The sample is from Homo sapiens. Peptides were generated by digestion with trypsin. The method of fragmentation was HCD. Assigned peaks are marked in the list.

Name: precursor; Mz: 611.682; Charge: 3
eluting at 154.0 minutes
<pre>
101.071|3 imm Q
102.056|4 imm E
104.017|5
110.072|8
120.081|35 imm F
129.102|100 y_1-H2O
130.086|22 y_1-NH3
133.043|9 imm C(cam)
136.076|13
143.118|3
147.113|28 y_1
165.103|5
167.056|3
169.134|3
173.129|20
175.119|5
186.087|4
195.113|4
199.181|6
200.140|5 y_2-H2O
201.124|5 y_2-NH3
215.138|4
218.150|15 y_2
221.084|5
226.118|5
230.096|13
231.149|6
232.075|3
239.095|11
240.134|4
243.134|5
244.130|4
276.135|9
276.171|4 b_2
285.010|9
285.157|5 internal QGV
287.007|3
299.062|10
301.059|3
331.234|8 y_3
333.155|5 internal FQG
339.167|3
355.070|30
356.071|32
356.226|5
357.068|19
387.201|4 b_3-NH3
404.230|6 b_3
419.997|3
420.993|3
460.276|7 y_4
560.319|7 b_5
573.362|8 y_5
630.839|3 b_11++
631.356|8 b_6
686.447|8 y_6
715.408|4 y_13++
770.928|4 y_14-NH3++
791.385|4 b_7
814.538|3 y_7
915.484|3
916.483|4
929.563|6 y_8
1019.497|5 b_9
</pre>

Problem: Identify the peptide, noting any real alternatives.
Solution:
  KFQGVAC[Carbamidomethyl]LDKLIELAK (confidence 99%)